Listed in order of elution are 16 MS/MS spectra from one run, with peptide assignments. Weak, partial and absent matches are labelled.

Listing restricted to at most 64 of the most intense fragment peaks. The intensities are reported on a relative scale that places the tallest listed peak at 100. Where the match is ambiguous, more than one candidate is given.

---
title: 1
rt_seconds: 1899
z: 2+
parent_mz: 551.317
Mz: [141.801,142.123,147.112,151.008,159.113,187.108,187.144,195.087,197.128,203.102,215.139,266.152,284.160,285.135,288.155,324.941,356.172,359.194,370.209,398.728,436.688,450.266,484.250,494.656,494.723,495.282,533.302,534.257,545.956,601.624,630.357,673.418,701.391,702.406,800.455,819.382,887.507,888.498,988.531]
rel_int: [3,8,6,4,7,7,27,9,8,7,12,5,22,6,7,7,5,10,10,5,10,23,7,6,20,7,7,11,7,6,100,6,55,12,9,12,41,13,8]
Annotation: y1 = 147.112; int SV-CO = 159.113; int SV = 187.108; a2 = 187.144; b2-H2O = 197.128; b2 = 215.139; b3-H2O = 284.160; int TSV = 288.155; int TSVA = 359.194; int PSK[+57.0215] = 370.209; int PSK[+57.0215]N = 484.250; y4 = 533.302; y5 = 630.357; y6 = 701.391; y7 = 800.455; y8 = 887.507; y9 = 988.531
Leading candidate: ITSVAPSK[+57.0215]NK
Certainty: favoured
Not ruled out: none close

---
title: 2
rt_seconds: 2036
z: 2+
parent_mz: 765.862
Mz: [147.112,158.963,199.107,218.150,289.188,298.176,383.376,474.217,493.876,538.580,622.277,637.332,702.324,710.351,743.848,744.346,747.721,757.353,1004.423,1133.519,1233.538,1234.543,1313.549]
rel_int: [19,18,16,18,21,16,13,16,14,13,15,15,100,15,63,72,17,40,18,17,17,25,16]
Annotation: y1 = 147.112; b2 = 199.107; y2 = 218.150; y3 = 289.188; b3 = 298.176; precursor-NH3 2+ = 757.353; y9 = 1004.423; y11 = 1233.538; y11 isotope = 1234.543; b12 = 1313.549
Leading candidate: TPVTQHNEPSEAAK with a sodium ion in place of a proton (+21.982 Da); the site is not settled
Certainty: uncertain
Not ruled out: none close

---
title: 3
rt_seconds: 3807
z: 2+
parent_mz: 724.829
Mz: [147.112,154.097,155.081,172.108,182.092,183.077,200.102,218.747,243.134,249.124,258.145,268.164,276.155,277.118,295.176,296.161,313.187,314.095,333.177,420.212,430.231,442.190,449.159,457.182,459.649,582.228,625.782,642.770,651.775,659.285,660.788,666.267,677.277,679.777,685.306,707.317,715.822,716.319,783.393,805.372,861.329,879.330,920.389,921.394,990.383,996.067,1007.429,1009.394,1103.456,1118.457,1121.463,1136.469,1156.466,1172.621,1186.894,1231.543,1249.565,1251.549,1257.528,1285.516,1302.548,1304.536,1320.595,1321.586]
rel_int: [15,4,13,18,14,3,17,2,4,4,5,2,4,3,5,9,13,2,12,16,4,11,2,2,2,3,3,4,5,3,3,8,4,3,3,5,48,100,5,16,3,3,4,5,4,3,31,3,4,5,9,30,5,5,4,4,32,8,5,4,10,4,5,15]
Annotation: y1 = 147.112; a2 = 172.108; b2-H2O = 182.092; b2-NH3 = 183.077; b2 = 200.102; int LE = 243.134; y2-H2O = 258.145; y2 = 276.155; b3-H2O = 295.176; b3-NH3 = 296.161; b3 = 313.187; y3 = 333.177; y4 = 420.212; y12 2+ = 660.788; b6 = 666.267; precursor-H2O 2+ = 715.822; precursor-NH3 2+ = 716.319; y7 = 783.393; y8 = 920.389; y8 isotope = 921.394; y9 = 1007.429; y10-H2O = 1118.457; y10 = 1136.469; b11-NH3 = 1156.466; y11-H2O = 1231.543; y11 = 1249.565; b12-NH3 = 1285.516; b12 = 1302.548; y12 = 1320.595
Leading candidate: QALESDYTVSGEK with a sodium ion in place of a proton (+21.982 Da) (unlocalised)
Certainty: probable
Not ruled out: none close
Protein's organism: Bdellovibrio bacteriovorus

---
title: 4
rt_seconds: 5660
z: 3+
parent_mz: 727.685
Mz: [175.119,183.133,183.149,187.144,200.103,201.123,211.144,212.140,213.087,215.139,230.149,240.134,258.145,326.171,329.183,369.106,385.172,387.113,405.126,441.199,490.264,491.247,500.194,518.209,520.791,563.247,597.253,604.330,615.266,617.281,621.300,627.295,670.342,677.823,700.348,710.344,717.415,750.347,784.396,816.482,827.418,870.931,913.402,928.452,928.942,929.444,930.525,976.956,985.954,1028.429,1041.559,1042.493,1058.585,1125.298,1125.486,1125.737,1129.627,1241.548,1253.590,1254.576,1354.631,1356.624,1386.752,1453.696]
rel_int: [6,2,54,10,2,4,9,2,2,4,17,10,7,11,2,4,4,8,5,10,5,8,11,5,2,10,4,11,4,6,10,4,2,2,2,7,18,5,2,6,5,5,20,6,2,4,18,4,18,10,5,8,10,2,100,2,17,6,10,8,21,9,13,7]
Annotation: y1 = 175.119; a2 = 183.149; int SL = 201.123; b2 = 211.144; int TK-H2O = 212.140; int PD = 213.087; int TK = 230.149; b3 = 326.171; int DDSS = 405.126; b4 = 441.199; y4 = 490.264; y9 2+ = 563.247; b6-H2O = 597.253; b6 = 615.266; y5 = 621.300; y10 2+ = 627.295; y11 2+ = 677.823; b7-H2O = 710.344; y6 = 750.347; b8 = 827.418; y15 2+ = 870.931; y7 = 913.402; b9 = 928.452; y17-H2O 2+ = 976.956; y17 2+ = 985.954; y8 = 1028.429; y18 2+ = 1042.493; y9 = 1125.486; y10 = 1253.590; y11 = 1354.631; y12 = 1453.696
Leading candidate: PIDDSSLVTKPDYEMSVER
Certainty: secure
Not ruled out: none close
Molecular formula: C93H149N23O35S
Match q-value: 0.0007
Protein's organism: Bdellovibrio bacteriovorus

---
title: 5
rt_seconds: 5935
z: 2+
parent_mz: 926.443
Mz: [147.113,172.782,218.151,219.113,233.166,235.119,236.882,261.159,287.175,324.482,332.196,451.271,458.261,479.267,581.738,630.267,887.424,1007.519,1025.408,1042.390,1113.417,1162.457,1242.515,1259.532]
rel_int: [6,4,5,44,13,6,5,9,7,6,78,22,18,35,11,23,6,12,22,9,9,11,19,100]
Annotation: y1 = 147.113; y2 = 218.151; b2 = 219.113; int IF-CO = 233.166; int PH = 235.119; int IF = 261.159; b3 = 332.196; a4 = 451.271; b4 = 479.267; y10 2+ = 581.738; y11 2+ = 630.267; y9 = 1025.408; y10 = 1162.457; y11-NH3 = 1242.515; y11 = 1259.532
Leading candidate: FAIFIPHNDNGYDEAK isolated at M+1
Certainty: secure
Not ruled out: none close
Molecular formula: C85H119N21O26
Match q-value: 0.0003
Protein's organism: Bdellovibrio bacteriovorus

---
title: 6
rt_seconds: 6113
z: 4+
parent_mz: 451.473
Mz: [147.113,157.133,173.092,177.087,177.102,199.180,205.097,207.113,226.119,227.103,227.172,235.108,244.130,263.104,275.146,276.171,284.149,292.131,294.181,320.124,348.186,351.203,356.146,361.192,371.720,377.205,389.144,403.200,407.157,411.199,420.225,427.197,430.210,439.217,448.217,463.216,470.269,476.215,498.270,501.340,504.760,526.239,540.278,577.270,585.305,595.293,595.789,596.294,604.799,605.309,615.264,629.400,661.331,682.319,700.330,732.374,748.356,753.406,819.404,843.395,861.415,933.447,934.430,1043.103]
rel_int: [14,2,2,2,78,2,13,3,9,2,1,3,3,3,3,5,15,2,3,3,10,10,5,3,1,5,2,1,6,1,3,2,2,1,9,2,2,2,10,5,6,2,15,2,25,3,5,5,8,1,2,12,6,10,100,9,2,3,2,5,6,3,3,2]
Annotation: y1 = 147.113; y2-NH3 = 244.130; b2 = 276.171; y3 = 348.186; a4 = 420.225; b4-H2O = 430.210; y7-H2O 2+ = 439.217; b4 = 448.217; y4 = 463.216; y8 2+ = 504.760; y9 2+ = 540.278; b5 = 595.293; y10-H2O 2+ = 595.789; y10-H2O 2+ isotope = 596.294; y10 2+ = 604.799; y14-H2O 2+ = 819.404
Leading candidate: FKN[+0.9840]GFEALREFDSNK
Certainty: probable
Not ruled out: none close
Molecular formula: C81H119N21O26
Protein's organism: Bdellovibrio bacteriovorus

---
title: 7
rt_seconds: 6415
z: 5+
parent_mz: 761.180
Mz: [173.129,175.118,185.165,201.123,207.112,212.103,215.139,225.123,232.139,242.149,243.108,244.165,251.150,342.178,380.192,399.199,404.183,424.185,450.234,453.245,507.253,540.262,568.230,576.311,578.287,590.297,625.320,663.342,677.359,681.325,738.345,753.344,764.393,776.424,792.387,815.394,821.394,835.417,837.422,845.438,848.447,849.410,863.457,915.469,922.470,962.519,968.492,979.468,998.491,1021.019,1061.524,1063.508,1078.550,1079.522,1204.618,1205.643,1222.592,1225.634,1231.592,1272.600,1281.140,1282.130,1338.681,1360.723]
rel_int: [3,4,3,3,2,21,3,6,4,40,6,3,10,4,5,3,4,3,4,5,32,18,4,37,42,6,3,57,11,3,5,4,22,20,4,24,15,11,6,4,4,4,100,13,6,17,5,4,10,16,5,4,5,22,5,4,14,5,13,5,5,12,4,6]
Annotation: y1 = 175.118; b2 = 251.150; b3 = 380.192; y4 = 450.234; y5 = 507.253; y6 = 578.287; y7 = 677.359; y8 = 764.393; b21 3+ = 792.387; b22 3+ = 821.394; y9 = 835.417; y10 = 998.491; y12-NH3 = 1222.592; b11 = 1225.634; b22 2+ = 1231.592; b23-NH3 2+ = 1272.600; b23 2+ = 1281.140; y13 = 1338.681
Leading candidate: LHELIAQHPDAVVIAHPEC[+57.0215]DESVLQYASVAGSTSR isolated at M+2
Certainty: probable
Not ruled out: none close
Molecular formula: C164H259N47O55S
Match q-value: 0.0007
Protein's organism: Bdellovibrio bacteriovorus

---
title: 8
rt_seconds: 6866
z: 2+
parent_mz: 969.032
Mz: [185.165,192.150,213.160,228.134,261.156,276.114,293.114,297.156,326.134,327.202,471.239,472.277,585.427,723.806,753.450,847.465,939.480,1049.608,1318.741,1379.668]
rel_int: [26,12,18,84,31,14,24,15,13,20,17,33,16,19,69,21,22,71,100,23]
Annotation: b2 = 228.134; int APQ = 297.156; b3 = 327.202; y4 = 472.277; y7 = 753.450; y10 = 1049.608; y13 = 1318.741
Leading candidate: LNVQYPTAPQAPLAPLDK isolated at M+1
Certainty: probable
Not ruled out: none close
Molecular formula: C89H142N22O26
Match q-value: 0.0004
Protein's organism: Bdellovibrio bacteriovorus

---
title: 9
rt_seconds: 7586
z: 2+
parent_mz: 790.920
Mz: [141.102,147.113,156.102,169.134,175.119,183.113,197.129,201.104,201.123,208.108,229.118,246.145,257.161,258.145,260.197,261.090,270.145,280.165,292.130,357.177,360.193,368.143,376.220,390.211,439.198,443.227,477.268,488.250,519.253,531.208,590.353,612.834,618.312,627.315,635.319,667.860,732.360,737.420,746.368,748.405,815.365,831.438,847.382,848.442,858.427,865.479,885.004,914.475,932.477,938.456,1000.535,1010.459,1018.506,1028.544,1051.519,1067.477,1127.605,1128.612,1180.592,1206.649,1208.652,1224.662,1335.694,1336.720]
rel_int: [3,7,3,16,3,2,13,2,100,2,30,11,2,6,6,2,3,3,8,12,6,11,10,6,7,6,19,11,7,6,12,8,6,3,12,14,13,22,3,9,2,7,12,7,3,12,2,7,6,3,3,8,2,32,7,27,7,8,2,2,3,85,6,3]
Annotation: y1 = 147.113; int PV-CO = 169.134; int PV = 197.129; a2 = 201.123; b2 = 229.118; y2-H2O = 257.161; y2-NH3 = 258.145; int YQ = 292.130; b3 = 357.177; int PVY = 360.193; y3 = 376.220; int YQF = 439.198; y4 = 477.268; int QPVY = 488.250; y5 = 590.353; y10 2+ = 612.834; int PVYQF = 635.319; y11-H2O 2+ = 667.860; y6 = 737.420; int PVYQFL = 748.405; y7 = 865.479; y8 = 1028.544; y9 = 1127.605; y9 isotope = 1128.612; y10-H2O = 1206.649; y10 = 1224.662; y11-NH3 = 1335.694
Leading candidate: DIQPVYQFLTTQK
Certainty: secure
Not ruled out: none close
Molecular formula: C73H113N17O22
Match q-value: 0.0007
Protein's organism: Bdellovibrio bacteriovorus

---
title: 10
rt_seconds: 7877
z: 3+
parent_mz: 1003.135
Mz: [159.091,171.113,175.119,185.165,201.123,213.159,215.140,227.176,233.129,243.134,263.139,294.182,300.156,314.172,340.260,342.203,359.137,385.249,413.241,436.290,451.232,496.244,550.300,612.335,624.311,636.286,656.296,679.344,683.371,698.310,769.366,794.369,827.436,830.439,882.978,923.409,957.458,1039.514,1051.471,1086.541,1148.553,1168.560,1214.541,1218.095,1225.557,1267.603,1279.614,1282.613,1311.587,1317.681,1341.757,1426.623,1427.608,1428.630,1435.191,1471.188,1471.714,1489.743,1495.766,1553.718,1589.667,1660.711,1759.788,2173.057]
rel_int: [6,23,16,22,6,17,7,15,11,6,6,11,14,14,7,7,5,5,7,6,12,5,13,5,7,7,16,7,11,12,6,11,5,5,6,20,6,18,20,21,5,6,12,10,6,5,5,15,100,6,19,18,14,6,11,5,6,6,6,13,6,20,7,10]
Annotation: b2 = 171.113; y1 = 175.119; int EL-CO = 215.140; int EL = 243.134; b3 = 300.156; int AEL = 314.172; b4 = 413.241; y3 = 451.232; y4 = 550.300; b6 = 612.335; y10 2+ = 656.296; y5 = 679.344; b7 = 683.371; y6 = 794.369; b8 = 830.439; y7 = 923.409; y8 = 1051.471; b11 = 1148.553; y9 = 1214.541; y10 = 1311.587; y11 = 1426.623; y12 = 1589.667; y13 = 1660.711; y14 = 1759.788
Leading candidate: VAELAQAFGM[+15.9949]NVVAYDPYQEDEVFER isolated at M+1
Certainty: secure
Not ruled out: none close
Molecular formula: C134H196N32O45S
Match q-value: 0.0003
Protein's organism: Bdellovibrio bacteriovorus

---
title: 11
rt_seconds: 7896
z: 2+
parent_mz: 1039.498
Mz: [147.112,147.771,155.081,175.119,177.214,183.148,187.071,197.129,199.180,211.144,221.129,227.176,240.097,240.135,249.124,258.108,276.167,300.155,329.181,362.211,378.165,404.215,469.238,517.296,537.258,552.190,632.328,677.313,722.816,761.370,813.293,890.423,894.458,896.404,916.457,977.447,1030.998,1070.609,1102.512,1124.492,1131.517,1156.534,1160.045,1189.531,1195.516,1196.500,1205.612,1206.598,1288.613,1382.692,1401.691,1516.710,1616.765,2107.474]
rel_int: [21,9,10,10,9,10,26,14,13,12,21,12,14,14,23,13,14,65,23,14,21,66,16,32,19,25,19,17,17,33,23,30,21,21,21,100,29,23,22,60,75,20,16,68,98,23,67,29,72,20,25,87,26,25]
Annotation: y1 = 147.112; b2 = 187.071; b3 = 300.155; int YVD = 378.165; y5 = 537.258; b6 = 677.313; y8 = 894.458; precursor-NH3 2+ = 1030.998; y10 = 1102.512; y11 = 1189.531; y12 = 1288.613; y13 = 1401.691; y14 = 1516.710
Leading candidate: EGIYVDIVSGEPLFSSTDK, carrying a sodium ion in place of a proton (+21.982 Da) at an undetermined site
Certainty: probable
Not ruled out: none close
Protein's organism: Bdellovibrio bacteriovorus

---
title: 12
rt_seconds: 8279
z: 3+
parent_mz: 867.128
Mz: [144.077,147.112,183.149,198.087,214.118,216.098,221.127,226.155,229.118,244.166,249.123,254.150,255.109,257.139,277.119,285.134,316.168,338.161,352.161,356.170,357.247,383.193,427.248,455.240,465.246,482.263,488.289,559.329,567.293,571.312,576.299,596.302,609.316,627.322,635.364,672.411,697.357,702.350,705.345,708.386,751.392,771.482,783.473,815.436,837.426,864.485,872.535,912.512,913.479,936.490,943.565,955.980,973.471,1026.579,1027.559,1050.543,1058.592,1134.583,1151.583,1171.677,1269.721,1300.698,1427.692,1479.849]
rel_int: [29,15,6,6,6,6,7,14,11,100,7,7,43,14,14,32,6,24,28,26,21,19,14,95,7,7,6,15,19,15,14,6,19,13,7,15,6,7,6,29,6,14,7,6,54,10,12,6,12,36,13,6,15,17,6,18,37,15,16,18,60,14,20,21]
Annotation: y1 = 147.112; int NT-H2O = 198.087; int VN = 214.118; int NT = 216.098; int TF-CO = 221.127; y2-H2O = 226.155; int VE = 229.118; y2 = 244.166; int TF = 249.123; int VPG = 254.150; a2 = 257.139; int FE = 277.119; b2 = 285.134; int IAM = 316.168; b3-H2O = 338.161; b3 = 356.170; y3 = 357.247; int PGVE = 383.193; a4 = 427.248; b4 = 455.240; int PGVEV = 482.263; y4 = 488.289; y5 = 559.329; b11-H2O 2+ = 567.293; b11 2+ = 576.299; int PGVEVN = 596.302; b6 = 609.316; y6 = 672.411; b13-H2O 2+ = 705.345; b7 = 708.386; y7 = 771.482; b8 = 837.426; y8 = 872.535; b9 = 936.490; y9 = 943.565; b10 = 1050.543; y10 = 1058.592; b11 = 1151.583; y11 = 1171.677; y12 = 1300.698; b13 = 1427.692
Leading candidate: HFAVPGVEVNTFEIDATVIAMIPK isolated at M+1
Certainty: secure
Not ruled out: none close
Molecular formula: C120H188N28O34S
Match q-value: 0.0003
Protein's organism: Bdellovibrio bacteriovorus

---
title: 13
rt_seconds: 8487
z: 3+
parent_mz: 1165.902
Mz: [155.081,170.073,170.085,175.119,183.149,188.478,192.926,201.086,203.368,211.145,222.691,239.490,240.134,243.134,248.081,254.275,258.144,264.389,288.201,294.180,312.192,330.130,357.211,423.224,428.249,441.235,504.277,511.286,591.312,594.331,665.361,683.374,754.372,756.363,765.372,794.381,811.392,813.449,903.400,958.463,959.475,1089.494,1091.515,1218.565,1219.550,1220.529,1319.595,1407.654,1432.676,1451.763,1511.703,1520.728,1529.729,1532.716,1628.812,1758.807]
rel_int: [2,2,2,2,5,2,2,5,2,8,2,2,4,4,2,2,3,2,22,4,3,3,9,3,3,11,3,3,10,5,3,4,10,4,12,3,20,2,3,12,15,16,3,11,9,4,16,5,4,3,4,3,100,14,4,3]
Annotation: y1 = 175.119; int EA = 201.086; b3-H2O = 240.134; int IE = 243.134; b3 = 258.144; y2 = 288.201; int EAE = 330.130; b4 = 357.211; b5 = 428.249; y4 = 504.277; b6-H2O = 511.286; y5 = 591.312; b8-H2O = 683.374; y6 = 754.372; y7 = 811.392; y8 = 958.463; b10-H2O = 959.475; y9 = 1089.494; y11 = 1319.595; b14 = 1407.654; y12 = 1432.676; b15 = 1520.728
Leading candidate: GSIVATTAFEGNC[+57.0215]VIEAEVP[+15.9949]LTEMFGYSTDLR isolated at M+2
Certainty: probable
Not ruled out: none close
Molecular formula: C152H237N37O53S2
Protein's organism: Bdellovibrio bacteriovorus

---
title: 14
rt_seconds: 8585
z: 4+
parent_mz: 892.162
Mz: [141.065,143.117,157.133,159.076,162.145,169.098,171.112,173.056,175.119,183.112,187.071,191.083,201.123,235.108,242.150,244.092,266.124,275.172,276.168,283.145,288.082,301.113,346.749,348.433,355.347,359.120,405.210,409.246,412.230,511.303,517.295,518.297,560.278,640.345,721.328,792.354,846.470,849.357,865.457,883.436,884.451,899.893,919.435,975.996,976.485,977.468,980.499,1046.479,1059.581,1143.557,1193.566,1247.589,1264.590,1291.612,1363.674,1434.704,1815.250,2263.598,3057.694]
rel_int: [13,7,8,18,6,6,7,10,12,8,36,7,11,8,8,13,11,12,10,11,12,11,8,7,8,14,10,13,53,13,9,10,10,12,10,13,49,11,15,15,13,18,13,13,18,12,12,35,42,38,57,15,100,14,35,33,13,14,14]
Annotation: int AV-CO = 143.117; a2 = 159.076; int AV = 171.112; int DG = 173.056; int LS-H2O = 183.112; b2 = 187.071; int LS = 201.123; int AAV = 242.150; b3 = 244.092; int QH = 266.124; y2 = 275.172; int DGD = 288.082; b4 = 359.120; y3 = 412.230; y4 = 511.303; y5 = 640.345; y8 = 1046.479; y9 = 1193.566; y10-NH3 = 1247.589; y10 = 1264.590; y11 = 1363.674; y12 = 1434.704
Leading candidate: ADGDFDETDQHALEALSMLAAVAFENYEVHQK isolated at M+1
Certainty: probable
Not ruled out: none close
Molecular formula: C155H230N40O55S
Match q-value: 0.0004
Protein's organism: Bdellovibrio bacteriovorus

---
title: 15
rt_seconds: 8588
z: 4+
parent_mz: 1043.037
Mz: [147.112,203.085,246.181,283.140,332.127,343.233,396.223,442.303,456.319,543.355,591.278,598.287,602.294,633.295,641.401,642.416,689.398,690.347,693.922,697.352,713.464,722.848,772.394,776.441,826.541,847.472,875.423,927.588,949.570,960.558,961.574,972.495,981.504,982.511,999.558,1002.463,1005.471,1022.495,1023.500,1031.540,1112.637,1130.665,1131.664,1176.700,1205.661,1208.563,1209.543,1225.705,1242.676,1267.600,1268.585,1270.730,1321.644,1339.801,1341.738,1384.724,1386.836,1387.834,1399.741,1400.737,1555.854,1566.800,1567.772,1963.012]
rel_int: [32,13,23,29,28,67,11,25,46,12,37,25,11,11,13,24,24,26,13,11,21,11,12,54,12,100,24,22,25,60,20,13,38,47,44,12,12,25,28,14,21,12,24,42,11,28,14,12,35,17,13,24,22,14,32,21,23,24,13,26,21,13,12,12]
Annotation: y1 = 147.112; y2 = 246.181; int PAN = 283.140; int PANL = 396.223; b5 = 591.278; int PANLSD = 598.287; y6 = 689.398; b6 = 690.347; y7 = 776.441; y8 = 847.472; b8 = 875.423; y9 = 960.558; y19-H2O 2+ = 972.495; y19 2+ = 981.504; b9-NH3 = 1005.471; b9 = 1022.495; b9 isotope = 1023.500; y11-H2O = 1112.637; y11 = 1130.665; y11 isotope = 1131.664; b11 = 1208.563; b12 = 1321.644; y15 = 1566.800
Leading candidate: VAEQYVNAFGELAATNNSIIVPANLSDM[+15.9949]SGLIASAMQIVK isolated at M+3
Certainty: probable
Not ruled out: none close
Molecular formula: C182H297N47O60S2
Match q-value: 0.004
Protein's organism: Bdellovibrio bacteriovorus

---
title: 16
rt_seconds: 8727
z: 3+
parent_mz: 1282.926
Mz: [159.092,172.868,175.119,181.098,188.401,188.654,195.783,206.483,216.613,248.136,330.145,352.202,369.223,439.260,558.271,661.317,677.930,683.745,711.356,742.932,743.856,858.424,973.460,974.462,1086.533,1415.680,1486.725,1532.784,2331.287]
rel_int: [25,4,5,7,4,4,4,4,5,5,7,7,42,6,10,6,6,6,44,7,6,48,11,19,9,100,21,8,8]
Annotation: imm W = 159.092; y1 = 175.119; int PTM = 330.145; y3-NH3 = 352.202; y3 = 369.223; b6 = 661.317; y6 = 711.356; y13 2+ = 743.856; y7 = 858.424; y8 = 973.460; y8 isotope = 974.462; y9 = 1086.533; y12 = 1415.680; y13 = 1486.725
Leading candidate: SFTPDLIISNNDFSEAYEEWAPTMIDFPMNPPR isolated at M+2
Certainty: probable
Not ruled out: none close
Molecular formula: C174H250N40O55S2
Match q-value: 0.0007
Protein's organism: Bdellovibrio bacteriovorus

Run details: Conditions of this sample: organism: Bdellovibrio bacteriovorus; material: cells; extract: whole cell extract; method: Q Exactive, HCD, 120 min gradient. The digesting enzyme was trypsin. Note that fragmentation was by HCD.